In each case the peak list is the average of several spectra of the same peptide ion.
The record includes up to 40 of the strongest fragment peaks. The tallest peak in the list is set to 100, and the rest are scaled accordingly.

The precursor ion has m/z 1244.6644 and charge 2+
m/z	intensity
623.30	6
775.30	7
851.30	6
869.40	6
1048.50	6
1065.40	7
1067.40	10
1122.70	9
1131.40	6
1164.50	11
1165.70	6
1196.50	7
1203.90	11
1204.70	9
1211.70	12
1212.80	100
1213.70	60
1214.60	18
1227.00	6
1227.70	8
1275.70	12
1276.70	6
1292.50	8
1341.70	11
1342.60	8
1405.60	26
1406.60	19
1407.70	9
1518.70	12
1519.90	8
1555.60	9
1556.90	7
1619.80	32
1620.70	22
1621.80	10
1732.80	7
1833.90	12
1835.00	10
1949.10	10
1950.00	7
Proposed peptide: VQQAIDTITLLQM[Oxidation]EIEELKEK [confident]
Modifications: oxidation on M13
Theoretical neutral mass: 2487.3142 Da
Intensity explained: 40%
Order not fixed by the main ion series: V1-Q3, A4-I5, M13-I15, E16-K21
Assignments: y6 775.30 | y9 1164.50 | y10 1292.50 | y11 1405.60 | y12 1518.70 | y13 1619.80 | y14 1732.80 | y15 1833.90 | y16 1949.10 | y18(2+) 1067.40 | b8 869.40 | b11 1196.50 | b8-18 851.30 | b10-18 1065.40 | y9+i 1165.70 | y11+i 1406.60 | y13+i 1620.70 | y15+i 1835.00 | y16+i 1950.00

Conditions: The sample was sourced from Escherichia coli. Fragment ions were generated by CID. Fragment masses are of low resolution, good to about 0.5 m/z.